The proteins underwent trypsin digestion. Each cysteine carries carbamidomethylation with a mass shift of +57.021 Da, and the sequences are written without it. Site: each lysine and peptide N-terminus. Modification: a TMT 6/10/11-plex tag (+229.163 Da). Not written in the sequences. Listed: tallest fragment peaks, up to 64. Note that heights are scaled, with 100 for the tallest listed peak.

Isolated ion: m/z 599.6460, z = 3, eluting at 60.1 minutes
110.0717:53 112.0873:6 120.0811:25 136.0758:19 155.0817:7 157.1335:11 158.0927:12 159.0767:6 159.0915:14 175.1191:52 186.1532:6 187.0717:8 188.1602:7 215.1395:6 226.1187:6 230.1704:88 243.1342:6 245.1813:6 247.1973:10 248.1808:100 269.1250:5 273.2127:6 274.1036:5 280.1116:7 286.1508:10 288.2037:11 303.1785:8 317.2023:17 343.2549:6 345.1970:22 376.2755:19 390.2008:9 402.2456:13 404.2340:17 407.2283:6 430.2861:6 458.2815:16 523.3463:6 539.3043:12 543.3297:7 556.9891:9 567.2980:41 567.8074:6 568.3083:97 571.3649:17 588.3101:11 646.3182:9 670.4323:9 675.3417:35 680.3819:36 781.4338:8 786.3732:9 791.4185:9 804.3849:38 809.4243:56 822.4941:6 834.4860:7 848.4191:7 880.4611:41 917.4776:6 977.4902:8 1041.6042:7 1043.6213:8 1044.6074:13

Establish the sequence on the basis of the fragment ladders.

Precursor neutral mass is 1795.916 Da (m/z 599.6460, charge state 3+).

y ladder, starting at 19.018 for water plus a proton, read from the C-terminus:
y1 175.1191: +156.1013 = R
y2 303.1785: +128.0594 = Q
y3 402.2456: +99.0671 = V
y ion 588.3101: +186.0645 = a gap (could be W, or A + D, or E + G, in either order)
y ion 675.3417: +87.0316 = S
y ion 804.3849: +129.0432 = E
y ion 917.4776: +113.0927 = L/I
Subtracting the last y ion from MH+: 879.45 = an unresolved gap

Start at 1.007 (a proton) and follow the b series from the N-terminus:
b1 317.2023: +316.1950 = S with the terminal +229.16
b2 404.2340: +87.0317 = S
b3 567.2980: +163.0640 = Y
b4 680.3819: +113.0839 = L/I
b5 809.4243: +129.0424 = E
b6 880.4611: +71.0368 = A

Partial sequence: SSYLEALES(186.0645 Da)VQR. Each L may be isoleucine.

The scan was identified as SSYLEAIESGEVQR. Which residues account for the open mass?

Gap 186.0645 -> GE (186.064)
Total: 1795.915 Da calculated, 1795.916 Da from the precursor.

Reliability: near certain, 99%
Ion assignments:
* 175.1191 = y1
* 303.1785 = y2
* 402.2456 = y3
* 588.3101 = y5
* 675.3417 = y6
* 804.3849 = y7
* 917.4776 = y8
* 317.2023 = b1
* 404.2340 = b2
* 567.2980 = b3
* 680.3819 = b4
* 809.4243 = b5
* 880.4611 = b6
* 158.0927 = y1-NH3
* 286.1508 = y2-NH3
* 786.3732 = y7-H2O
* 791.4185 = b5-H2O
* 539.3043 = a3
* 781.4338 = a5
* 274.1036 = internal ESG
* 112.0873 = imm(R-NH3)
* 136.0758 = imm(Y)
* 230.1704 = tag ion